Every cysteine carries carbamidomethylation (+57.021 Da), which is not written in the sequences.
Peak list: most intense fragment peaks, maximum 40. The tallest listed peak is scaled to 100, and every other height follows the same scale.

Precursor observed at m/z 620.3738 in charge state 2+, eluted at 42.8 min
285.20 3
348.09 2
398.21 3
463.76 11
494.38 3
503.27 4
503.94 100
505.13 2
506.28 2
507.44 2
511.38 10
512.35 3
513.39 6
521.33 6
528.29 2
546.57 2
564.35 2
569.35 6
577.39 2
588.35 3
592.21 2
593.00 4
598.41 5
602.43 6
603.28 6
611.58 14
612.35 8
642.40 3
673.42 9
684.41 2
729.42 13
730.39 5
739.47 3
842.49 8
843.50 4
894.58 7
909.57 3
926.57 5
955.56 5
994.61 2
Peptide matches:
#1 GNILLSEPGLVK (prob. 0.99)
Mods: none | Formula: C56H98N14O17 | Theoretical neutral mass: 1238.7234 Da | Matched intensity: 29% | Bond coverage: 6 of 11 | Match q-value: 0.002 | Precursor neutral mass: 1238.733 Da | Peptide ends: one end was not made by the enzyme | Residues whose order the peaks leave open: G1-I3, P8-L10, V11-K12
Labelled peaks: b3 at 285.20, b5-17 at 494.38, b5 at 511.38, b5 isotope at 512.35, y5 at 513.39, b6 at 598.41, precursor-18^2 at 611.58, y6 at 642.40, y7 at 729.42, y7 isotope at 730.39, y8 at 842.49, y8 isotope at 843.50, y9 at 955.56, b10 at 994.61

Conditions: Sample details: run type: standard; material: synthetic tryptic peptide pool. The mass spectrometer used was Orbitrap Fusion ETD, with CID as the fragmentation method. Expect fragment mass errors of up to 0.5 m/z. The peptides are synthetic standards.